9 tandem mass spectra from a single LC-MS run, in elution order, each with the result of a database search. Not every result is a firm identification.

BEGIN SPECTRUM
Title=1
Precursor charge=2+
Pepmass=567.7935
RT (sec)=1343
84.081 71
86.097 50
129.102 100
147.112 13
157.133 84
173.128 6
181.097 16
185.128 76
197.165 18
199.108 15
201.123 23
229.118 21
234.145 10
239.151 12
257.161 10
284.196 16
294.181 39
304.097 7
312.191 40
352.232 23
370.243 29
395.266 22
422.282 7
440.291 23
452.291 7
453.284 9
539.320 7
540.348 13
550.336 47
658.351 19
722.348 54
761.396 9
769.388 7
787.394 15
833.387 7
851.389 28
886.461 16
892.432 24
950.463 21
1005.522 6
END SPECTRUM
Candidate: AIVEGANM[Oxidation]VSK
Estimated confidence: 99%
Alternatives: -
Fragment ions: 147.11 -> y1, 234.15 -> y2, 722.35 -> y7, 851.39 -> y8, 950.46 -> y9, 185.13 -> b2, 284.20 -> b3, 129.10 -> y1-H2O, 658.35 -> y7-CH4SO, 787.39 -> y8-CH4SO, 833.39 -> y8-H2O, 886.46 -> y9-CH4SO, 157.13 -> a2, 84.08 -> imm. K-NH3, 86.10 -> imm. L/I

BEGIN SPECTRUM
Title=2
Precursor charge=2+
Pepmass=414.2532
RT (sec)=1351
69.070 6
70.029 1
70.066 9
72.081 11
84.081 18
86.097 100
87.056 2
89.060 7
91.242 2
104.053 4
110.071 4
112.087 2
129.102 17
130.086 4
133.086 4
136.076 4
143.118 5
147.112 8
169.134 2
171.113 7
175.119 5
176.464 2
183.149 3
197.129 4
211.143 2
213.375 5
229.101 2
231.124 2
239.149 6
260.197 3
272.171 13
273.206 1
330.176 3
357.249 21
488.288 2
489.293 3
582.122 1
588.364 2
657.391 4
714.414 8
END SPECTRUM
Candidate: IGSNVPLK
Estimated confidence: 50%
Alternatives: IGSNVPIK 50%
Leucine and isoleucine cannot be told apart here.
Fragment ions for the first candidate: 147.11 -> y1, 260.20 -> y2, 357.25 -> y3, 657.39 -> y6, 714.41 -> y7, 171.11 -> b2, 129.10 -> y1-H2O, 130.09 -> y1-NH3, 143.12 -> a2, 169.13 -> VP-CO internal, 183.15 -> PL-CO internal, 197.13 -> VP internal, 211.14 -> PL internal, 70.07 -> imm. P, 72.08 -> imm. V, 84.08 -> imm. K-NH3, 86.10 -> imm. L/I, 87.06 -> imm. N

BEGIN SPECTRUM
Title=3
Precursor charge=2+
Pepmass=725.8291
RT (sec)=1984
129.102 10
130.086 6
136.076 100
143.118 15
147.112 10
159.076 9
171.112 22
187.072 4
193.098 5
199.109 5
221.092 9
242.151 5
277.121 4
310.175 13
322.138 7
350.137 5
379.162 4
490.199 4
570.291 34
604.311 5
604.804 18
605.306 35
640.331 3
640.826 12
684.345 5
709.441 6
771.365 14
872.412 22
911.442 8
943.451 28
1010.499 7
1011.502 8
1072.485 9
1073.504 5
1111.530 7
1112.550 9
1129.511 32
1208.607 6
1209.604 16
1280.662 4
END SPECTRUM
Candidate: TGYGEATSNPYYK
Estimated confidence: 99%
Alternatives: -
Fragment ions: 147.11 -> y1, 310.18 -> y2, 570.29 -> y4, 771.37 -> y6, 872.41 -> y7, 943.45 -> y8, 1072.49 -> y9, 1129.51 -> y10, 159.08 -> b2, 322.14 -> b3, 379.16 -> b4, 129.10 -> y1-H2O, 130.09 -> y1-NH3, 187.07 -> GE internal, 193.10 -> GY-CO internal, 221.09 -> GY internal, 136.08 -> imm. Y

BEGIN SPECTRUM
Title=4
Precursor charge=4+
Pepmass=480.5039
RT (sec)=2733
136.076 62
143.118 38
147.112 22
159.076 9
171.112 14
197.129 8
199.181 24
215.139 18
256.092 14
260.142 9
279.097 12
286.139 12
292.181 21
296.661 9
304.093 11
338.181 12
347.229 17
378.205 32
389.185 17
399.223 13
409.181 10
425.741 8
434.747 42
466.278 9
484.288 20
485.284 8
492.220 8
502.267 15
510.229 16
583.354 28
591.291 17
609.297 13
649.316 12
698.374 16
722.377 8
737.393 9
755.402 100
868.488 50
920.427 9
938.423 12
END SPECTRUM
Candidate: MKEIYDTGIIGDVHTVK
Estimated confidence: 99%
Alternatives: -
Fragment ions: 147.11 -> y1, 347.23 -> y3, 484.29 -> y4, 583.35 -> y5, 292.18 -> y5^2, 755.40 -> y7, 378.21 -> y7^2, 868.49 -> y8, 434.75 -> y8^2, 260.14 -> b2, 389.19 -> b3, 502.27 -> b4, 938.42 -> b8, 466.28 -> y4-H2O, 737.39 -> y7-H2O, 425.74 -> y8-H2O^2, 143.12 -> GI-CO internal, 159.08 -> TG internal, 171.11 -> GI internal, 279.10 -> YD internal, 286.14 -> IGD internal, 338.18 -> VHT internal, 399.22 -> IIGD internal, 409.18 -> GDVH internal, 136.08 -> imm. Y

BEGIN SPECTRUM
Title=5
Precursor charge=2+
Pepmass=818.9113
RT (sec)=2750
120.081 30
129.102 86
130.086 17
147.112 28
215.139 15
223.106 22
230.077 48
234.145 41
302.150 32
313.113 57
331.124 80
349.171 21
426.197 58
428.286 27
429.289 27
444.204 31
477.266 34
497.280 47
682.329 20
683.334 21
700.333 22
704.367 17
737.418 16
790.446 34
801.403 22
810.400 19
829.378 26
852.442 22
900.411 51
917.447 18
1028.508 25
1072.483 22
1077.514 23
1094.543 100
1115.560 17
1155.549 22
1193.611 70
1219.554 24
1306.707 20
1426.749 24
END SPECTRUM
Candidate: DNTLVNQDFIKDSK
Estimated confidence: 99%
Alternatives: -
Fragment ions: 147.11 -> y1, 234.15 -> y2, 349.17 -> y3, 477.27 -> y4, 737.42 -> y6, 852.44 -> y7, 1094.54 -> y9, 1193.61 -> y10, 1306.71 -> y11, 704.37 -> y12^2, 230.08 -> b2, 331.12 -> b3, 444.20 -> b4, 900.41 -> b8, 129.10 -> y1-H2O, 130.09 -> y1-NH3, 1077.51 -> y9-NH3, 313.11 -> b3-H2O, 426.20 -> b4-H2O, 810.40 -> parent-NH3^2, 215.14 -> TL internal, 120.08 -> imm. F

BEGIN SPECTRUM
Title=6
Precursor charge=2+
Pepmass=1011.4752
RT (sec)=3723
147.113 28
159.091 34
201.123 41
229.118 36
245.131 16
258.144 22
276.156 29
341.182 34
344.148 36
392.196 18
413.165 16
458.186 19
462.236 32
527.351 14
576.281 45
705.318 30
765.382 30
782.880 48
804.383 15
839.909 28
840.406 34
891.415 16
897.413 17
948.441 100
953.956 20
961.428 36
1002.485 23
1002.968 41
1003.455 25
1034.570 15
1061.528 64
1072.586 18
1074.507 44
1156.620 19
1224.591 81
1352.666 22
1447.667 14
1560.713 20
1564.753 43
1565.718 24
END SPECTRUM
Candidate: DLDNPDKYIGSVENWEK
Estimated confidence: 99%
Alternatives: -
Fragment ions: 147.11 -> y1, 276.16 -> y2, 462.24 -> y3, 576.28 -> y4, 705.32 -> y5, 804.38 -> y6, 891.42 -> y7, 948.44 -> y8, 1061.53 -> y9, 1224.59 -> y10, 1352.67 -> y11, 1564.75 -> y13, 782.88 -> y13^2, 839.91 -> y14^2, 897.41 -> y15^2, 953.96 -> y16^2, 229.12 -> b2, 344.15 -> b3, 458.19 -> b4, 961.43 -> b8, 1074.51 -> b9, 1560.71 -> b14, 258.14 -> y2-H2O, 201.12 -> a2, 1002.49 -> parent-H2O^2, 1002.97 -> parent-NH3^2, 341.18 -> PDK internal, 159.09 -> imm. W, 840.41 -> y14^2 isotope

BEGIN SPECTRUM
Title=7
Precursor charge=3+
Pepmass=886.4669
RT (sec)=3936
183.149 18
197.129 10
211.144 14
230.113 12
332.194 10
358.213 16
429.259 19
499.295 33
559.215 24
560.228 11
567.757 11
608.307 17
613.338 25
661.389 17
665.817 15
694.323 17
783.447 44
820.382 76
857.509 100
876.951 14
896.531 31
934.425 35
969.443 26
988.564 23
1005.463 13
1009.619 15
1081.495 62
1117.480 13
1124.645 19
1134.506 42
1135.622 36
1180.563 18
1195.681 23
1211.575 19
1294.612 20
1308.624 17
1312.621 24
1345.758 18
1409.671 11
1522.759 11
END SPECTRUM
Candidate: AGTMVTDHGVIETPIFMPVGTVASVK
Estimated confidence: 90%
Alternatives: -
Fragment ions: 661.39 -> y7, 857.51 -> y9, 429.26 -> y9^2, 1135.62 -> y11, 1345.76 -> y13, 230.11 -> b3, 969.44 -> b10, 1211.58 -> b12, 1312.62 -> b13, 1409.67 -> b14, 1522.76 -> b15, 1294.61 -> b13-H2O, 358.21 -> PIF internal

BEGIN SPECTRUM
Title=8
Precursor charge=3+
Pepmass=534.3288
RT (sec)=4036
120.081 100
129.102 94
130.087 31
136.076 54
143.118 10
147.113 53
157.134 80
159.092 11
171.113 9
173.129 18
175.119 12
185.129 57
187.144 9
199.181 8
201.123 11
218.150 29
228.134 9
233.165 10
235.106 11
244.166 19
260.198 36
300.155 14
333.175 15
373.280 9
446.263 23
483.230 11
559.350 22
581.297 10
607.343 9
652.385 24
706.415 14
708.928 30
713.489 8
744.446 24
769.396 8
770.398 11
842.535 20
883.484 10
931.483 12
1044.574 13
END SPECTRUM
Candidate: IALGEFKELNIILK
Estimated confidence: 99%
Alternatives: -
Fragment ions: 147.11 -> y1, 260.20 -> y2, 373.28 -> y3, 187.14 -> y3^2, 713.49 -> y6, 842.54 -> y7, 559.35 -> y9^2, 652.39 -> y11^2, 708.93 -> y12^2, 744.45 -> y13^2, 185.13 -> b2, 129.10 -> y1-H2O, 130.09 -> y1-NH3, 157.13 -> a2, 143.12 -> LG-CO internal, 171.11 -> LG internal, 228.13 -> LN internal, 300.16 -> LGE internal, 120.08 -> imm. F

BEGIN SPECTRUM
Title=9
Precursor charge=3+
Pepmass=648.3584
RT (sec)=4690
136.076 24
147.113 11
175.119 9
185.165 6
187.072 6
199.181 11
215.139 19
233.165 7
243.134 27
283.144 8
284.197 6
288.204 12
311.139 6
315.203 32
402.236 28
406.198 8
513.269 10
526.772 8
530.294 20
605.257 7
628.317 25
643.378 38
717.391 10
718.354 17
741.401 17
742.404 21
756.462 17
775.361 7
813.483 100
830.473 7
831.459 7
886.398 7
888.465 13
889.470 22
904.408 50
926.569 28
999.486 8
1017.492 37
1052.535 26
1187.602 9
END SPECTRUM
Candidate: SKEEMIGEIIGLLQSPAK
Estimated confidence: 99%
Alternatives: -
Fragment ions: 147.11 -> y1, 315.20 -> y3, 402.24 -> y4, 530.29 -> y5, 643.38 -> y6, 756.46 -> y7, 813.48 -> y8, 926.57 -> y9, 605.26 -> b5, 775.36 -> b7, 904.41 -> b8, 1017.49 -> b9, 1187.60 -> b11, 513.27 -> y5-NH3, 886.40 -> b8-H2O, 999.49 -> b9-H2O, 187.07 -> GE internal, 215.14 -> EI-CO internal, 243.13 -> EI internal, 284.20 -> IIG internal

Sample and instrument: The analysed material came from Maribacter sp. MAR_2009_72. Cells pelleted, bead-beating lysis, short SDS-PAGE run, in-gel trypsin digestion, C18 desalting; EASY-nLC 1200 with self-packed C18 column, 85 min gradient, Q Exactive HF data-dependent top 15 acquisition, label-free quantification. Conditions of this sample: strain: MAR_2009_72 (DSM 29384); material: cells; medium: HaHa_100V with 0.3 g/L casamino acids; treatment: galactose; dose: 2 g/L; time: harvest at OD600 0.25. Protease for the digest: trypsin. Spectra from Q Exactive HF, fragmentation method HCD.